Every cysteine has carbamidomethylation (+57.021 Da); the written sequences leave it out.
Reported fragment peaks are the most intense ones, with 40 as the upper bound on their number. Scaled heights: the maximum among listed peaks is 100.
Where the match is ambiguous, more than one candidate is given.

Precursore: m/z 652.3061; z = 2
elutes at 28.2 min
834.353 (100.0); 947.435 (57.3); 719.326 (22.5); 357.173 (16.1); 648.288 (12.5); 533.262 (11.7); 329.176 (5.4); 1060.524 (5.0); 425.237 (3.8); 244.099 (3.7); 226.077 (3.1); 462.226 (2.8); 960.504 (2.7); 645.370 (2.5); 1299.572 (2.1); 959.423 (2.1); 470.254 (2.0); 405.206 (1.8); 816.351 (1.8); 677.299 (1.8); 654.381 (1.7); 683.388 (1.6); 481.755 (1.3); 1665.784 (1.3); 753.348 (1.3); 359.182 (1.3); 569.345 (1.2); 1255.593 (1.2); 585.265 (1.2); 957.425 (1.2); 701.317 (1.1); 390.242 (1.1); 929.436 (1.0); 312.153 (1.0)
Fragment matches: y3 = 405.206, y4 = 462.226, y5 = 533.262, y6 = 648.288, y7 = 719.326, y8 = 834.353, y9 = 947.435, y10 = 1060.524, b3 = 357.173, b4 = 470.254, y7-H2O = 701.317, b2-H2O = 226.077, a3 = 329.176
First choice: [Acetyl]-SNLIDADAGTER, probability 0.99
Elemental formula: C52H86N16O23; Explained intensity: 87%; Source protein: t-SNARE coiled-coil homology domain-containing protein (PDIGIT_LOCUS1548, A0A9W4U486)

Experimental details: Sample from Periconia digitata. The proteins were cleaved with trypsin. For these measurements the instrument was timsTOF Pro.